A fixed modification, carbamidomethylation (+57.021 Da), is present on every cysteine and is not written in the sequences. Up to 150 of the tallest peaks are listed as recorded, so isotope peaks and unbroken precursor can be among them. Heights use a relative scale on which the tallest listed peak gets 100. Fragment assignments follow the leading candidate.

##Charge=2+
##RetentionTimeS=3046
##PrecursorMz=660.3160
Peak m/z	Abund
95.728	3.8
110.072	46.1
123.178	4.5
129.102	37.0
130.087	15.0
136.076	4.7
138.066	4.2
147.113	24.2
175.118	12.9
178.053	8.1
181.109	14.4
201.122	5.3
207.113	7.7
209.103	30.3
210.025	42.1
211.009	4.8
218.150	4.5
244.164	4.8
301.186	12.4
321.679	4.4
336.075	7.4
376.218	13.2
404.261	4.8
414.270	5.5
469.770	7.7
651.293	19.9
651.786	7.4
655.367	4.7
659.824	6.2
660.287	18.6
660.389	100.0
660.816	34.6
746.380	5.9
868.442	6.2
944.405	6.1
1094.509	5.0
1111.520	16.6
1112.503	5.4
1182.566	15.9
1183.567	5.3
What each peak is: [(110.072, "H immonium"), (129.102, "y1-H2O+"), (130.087, "y1-NH3+"), (136.076, "Y immonium"), (147.113, "y1+"), (181.109, "a2+"), (201.122, "y2-NH3+"), (209.103, "b2+"), (218.150, "y2+"), (376.218, "y4+"), (868.442, "y8+"), (944.405, "b8+"), (1094.509, "y10-NH3+"), (1111.520, "y10+"), (1182.566, "y11+"), (1183.567, "y11+ isotope")]
Plausible peptides:
#1 HAQDYSLEASAK (99%)
PTMs: none
Molecular formula: C56H86N16O21
Monoisotopic mass: 1318.6153 Da
Explained intensity: 43%
Species: Drosophila melanogaster
Observed mass: 1318.617 Da
Residues the ladder does not order: Q3-D4, Y5-E8, A9-S10

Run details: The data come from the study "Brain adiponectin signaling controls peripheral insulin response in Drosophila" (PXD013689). The sample under study is from Drosophila melanogaster. Proteolysis was carried out with trypsin. Instrument used: Q Exactive.